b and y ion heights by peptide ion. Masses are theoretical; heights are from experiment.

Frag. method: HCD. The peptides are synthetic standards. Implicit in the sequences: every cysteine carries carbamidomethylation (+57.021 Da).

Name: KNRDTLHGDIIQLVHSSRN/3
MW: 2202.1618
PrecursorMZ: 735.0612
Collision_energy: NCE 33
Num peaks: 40
133.061 7 y1
243.145 4 b2
300.646 8 y5(2+)
350.180 2 y6(2+)
376.194 3 y3
399.246 2 b3
406.722 2 y7(2+)
433.236 19 b7(2+)
461.746 8 b8(2+)
463.226 19 y4
470.752 4 y8(2+)
514.273 3 b4
519.260 100 b9(2+)
527.294 3 y9(2+)
575.802 48 b10(2+)
583.836 1 y10(2+)
600.285 36 y5
615.321 2 b5
632.344 24 b11(2+)
641.349 4 y11(2+)
669.860 2 y12(2+)
696.373 27 b12(2+)
699.353 29 y6
728.405 9 b6
738.389 7 y13(2+)
752.915 11 b13(2+)
802.449 5 b14(2+)
812.437 24 y7
865.464 7 b7
870.979 1 b15(2+)
922.485 4 b8
940.496 26 y8
1037.512 11 b9
1053.580 11 y9
1150.596 3 b10
1166.664 4 y10
1263.680 3 b11
1281.691 1 y11
1338.712 4 y12
1391.739 1 b12

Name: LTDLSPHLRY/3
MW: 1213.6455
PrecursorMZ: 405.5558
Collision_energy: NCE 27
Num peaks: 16
182.081 27 y1
215.139 13 b2
294.666 16 y4(2+)
330.166 14 b3
338.182 5 y2
343.193 59 y5(2+)
386.709 30 y6(2+)
443.250 21 b4
451.266 11 y3
500.764 39 y8(2+)
551.288 56 y9(2+)
588.325 14 y4
685.378 100 y5
772.410 51 y6
885.494 17 y7
1000.521 3 y8

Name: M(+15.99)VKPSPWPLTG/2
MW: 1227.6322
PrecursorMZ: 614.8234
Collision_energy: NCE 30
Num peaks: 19
177.087 34 y2
247.111 12 b2
290.171 3 y3
328.675 6 b6(2+)
375.206 5 b3
387.224 58 y4
421.715 19 b7(2+)
470.241 65 b8(2+)
472.259 2 b4
526.784 4 b9(2+)
559.291 7 b5
573.303 1 y5
577.307 6 b10(2+)
656.344 6 b6
670.356 2 y6
842.423 100 b7
854.441 3 y8
982.536 6 y9
1052.560 11 b9

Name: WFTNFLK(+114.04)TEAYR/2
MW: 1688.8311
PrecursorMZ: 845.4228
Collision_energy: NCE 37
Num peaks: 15
175.119 37 y1
334.155 23 b2
338.182 16 y2
409.219 41 y3
435.203 10 b3
441.227 3 y6(2+)
538.262 26 y4
639.310 100 y5
696.314 4 b5
881.448 88 y6
994.532 83 y7
1141.600 67 y8
1255.643 56 y9
1356.691 91 y10
1503.759 13 y11

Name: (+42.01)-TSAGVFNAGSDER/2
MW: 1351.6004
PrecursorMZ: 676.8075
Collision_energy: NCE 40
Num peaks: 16
175.119 44 y1
231.098 5 b2
302.135 51 b3
304.162 100 y2
359.156 67 b4
419.188 4 y3
458.225 5 b5
506.221 4 y4
563.242 20 y5
634.279 19 y6
748.322 26 y7
790.373 2 b8
895.390 54 y8
994.459 8 y9
1051.480 18 y10
1122.517 2 y11

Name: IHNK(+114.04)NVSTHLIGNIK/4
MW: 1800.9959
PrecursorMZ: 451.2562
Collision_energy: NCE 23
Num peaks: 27
147.113 3 y1
251.150 9 b2
260.197 1 y2
304.169 14 b4(2+)
329.218 2 y6(2+)
361.191 7 b5(2+)
365.193 3 b3
382.532 3 b9(3+)
397.748 10 y7(2+)
410.725 12 b6(2+)
420.227 2 b10(3+)
431.261 9 y4
448.272 7 y8(2+)
479.944 4 y12(3+)
491.788 100 y9(2+)
517.958 10 y13(3+)
541.322 34 y10(2+)
544.345 14 y5
563.645 35 y14(3+)
573.294 8 b9(2+)
598.343 25 y11(2+)
629.836 2 b10(2+)
657.429 7 y6
719.412 1 y12(2+)
721.374 3 b5
771.910 3 b13(2+)
794.488 2 y7

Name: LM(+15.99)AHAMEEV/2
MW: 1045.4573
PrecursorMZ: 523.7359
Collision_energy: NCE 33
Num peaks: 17
118.086 100 y1
235.115 2 b4(2+)
247.129 7 y2
261.127 10 b2
270.634 11 b5(2+)
332.164 5 b3
336.154 9 b6(2+)
358.158 7 y6(2+)
400.675 24 b7(2+)
465.196 7 b8(2+)
469.223 29 b4
540.260 72 b5
671.300 62 b6
786.345 3 y7
800.343 90 b7
929.386 47 b8
933.380 4 y8

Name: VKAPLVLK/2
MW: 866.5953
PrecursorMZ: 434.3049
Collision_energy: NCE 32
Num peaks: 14
147.113 15 y1
228.171 14 b2
260.197 19 y2
285.205 3 y5(2+)
299.208 9 b3
359.265 14 y3
384.771 25 y7(2+)
472.349 5 y4
509.345 6 b5
569.402 52 y5
608.413 2 b6
640.439 100 y6
721.497 1 b7
768.534 22 y7

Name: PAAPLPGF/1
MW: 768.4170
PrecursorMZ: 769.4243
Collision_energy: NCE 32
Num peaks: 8
166.086 8 y1
169.097 12 b2
240.134 40 b3
320.160 100 y3
337.187 29 b4
450.271 36 b5
530.297 17 y5
601.334 9 y6

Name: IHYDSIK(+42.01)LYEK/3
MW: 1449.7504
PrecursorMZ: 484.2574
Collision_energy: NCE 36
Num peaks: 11
147.113 43 y1
251.150 100 b2
276.155 40 y2
361.708 4 y5(2+)
414.214 36 b3
439.219 70 y3
529.241 22 b4
552.303 51 y4
616.273 36 b5
722.408 60 y5
729.357 17 b6

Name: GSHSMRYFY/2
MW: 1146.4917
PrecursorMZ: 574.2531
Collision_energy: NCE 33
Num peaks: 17
145.061 2 b2
182.081 13 y1
282.120 12 b3
328.650 10 b6(2+)
329.150 8 y2
369.152 4 b4
410.182 8 b7(2+)
483.716 8 b8(2+)
502.226 35 y7(2+)
545.742 5 y8(2+)
648.314 7 y4
656.293 6 b6
779.354 25 y5
819.357 6 b7
866.387 100 y6
966.425 4 b8
1003.445 8 y7

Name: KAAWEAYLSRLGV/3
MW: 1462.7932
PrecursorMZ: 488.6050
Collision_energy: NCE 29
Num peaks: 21
118.086 4 y1
175.108 3 y2
229.132 1 b4(2+)
271.176 3 b3
288.192 2 y3
293.653 4 b5(2+)
322.708 12 y6(2+)
329.171 3 b6(2+)
404.240 5 y7(2+)
444.293 8 y4
457.256 8 b4
531.325 100 y5
586.298 28 b5
588.812 6 b10(2+)
644.409 84 y6
657.336 63 b6
673.864 4 b12(2+)
807.472 31 y7
820.399 32 b7
878.509 6 y8
933.483 1 b8